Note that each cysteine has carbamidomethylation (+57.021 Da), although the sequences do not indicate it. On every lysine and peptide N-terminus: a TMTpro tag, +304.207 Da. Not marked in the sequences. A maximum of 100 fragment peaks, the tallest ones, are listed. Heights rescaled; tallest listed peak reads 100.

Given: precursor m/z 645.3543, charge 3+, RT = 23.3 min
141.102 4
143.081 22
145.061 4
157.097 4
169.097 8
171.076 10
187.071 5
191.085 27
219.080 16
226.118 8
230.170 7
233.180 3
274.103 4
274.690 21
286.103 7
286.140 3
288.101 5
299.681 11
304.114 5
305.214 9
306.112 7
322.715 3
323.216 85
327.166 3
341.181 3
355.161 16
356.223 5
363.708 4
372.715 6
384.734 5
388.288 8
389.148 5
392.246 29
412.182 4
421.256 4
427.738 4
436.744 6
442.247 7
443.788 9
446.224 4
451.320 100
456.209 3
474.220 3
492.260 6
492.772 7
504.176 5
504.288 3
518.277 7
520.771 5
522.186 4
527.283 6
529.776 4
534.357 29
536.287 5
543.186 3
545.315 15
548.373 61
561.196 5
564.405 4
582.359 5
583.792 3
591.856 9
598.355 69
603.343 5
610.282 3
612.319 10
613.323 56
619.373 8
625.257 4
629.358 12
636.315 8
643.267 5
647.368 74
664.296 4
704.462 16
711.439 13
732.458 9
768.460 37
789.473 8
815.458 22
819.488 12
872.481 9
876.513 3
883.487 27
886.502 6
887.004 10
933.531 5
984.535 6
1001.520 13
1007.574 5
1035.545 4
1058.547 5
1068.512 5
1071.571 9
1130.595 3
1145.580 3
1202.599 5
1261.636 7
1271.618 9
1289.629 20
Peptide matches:
* SPGTPAGEGSGSPPK | 99%
Modified residues: only the fixed ones | Monoisotopic mass: 1933.0402 Da | Precursor mass error: +0.4 ppm | Explained intensity: 47% | Source protein: Alpha-adducin (Add1, Q9QYC0) | Residues: 355-369 | Protein's organism: Mus musculus | Neutral mass: 1933.041 Da | Stretches of unproven order: P2-T4, P5-A6
Explained peaks: 141.102 = internal PA-CO | 145.061 = internal GS | 169.097 = internal PA | 187.071 = internal GE | 226.118 = internal PAG | 274.103 = internal EGS | 274.690 = y_2 2+ | 305.214 = cleaved tag | 323.216 = y_3 2+ | 327.166 = internal GTPA | 355.161 = internal PAGE | 392.246 = b_1 | 412.182 = internal PAGEG | 451.320 = y_1 | 548.373 = y_2 | 619.373 = a_4 | 629.358 = b_4-H2O | 647.368 = b_4 | 732.458 = y_4 | 789.473 = y_5 | 815.458 = b_6 | 872.481 = b_7 | 876.513 = y_6 | 933.531 = y_7 | 1001.520 = b_8 | 1058.547 = b_9 | 1145.580 = b_10 | 1202.599 = b_11 | 1261.636 = a_12 | 1271.618 = b_12-H2O | 1289.629 = b_12

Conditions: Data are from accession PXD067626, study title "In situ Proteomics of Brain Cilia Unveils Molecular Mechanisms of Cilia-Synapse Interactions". In terms of species, the sample is from Mus musculus. Recorded for this sample: extract: streptavidin-enriched biotinylated proteins; fraction: fraction 4. The proteins had been digested by trypsin. Fragmentation was carried out by HCD.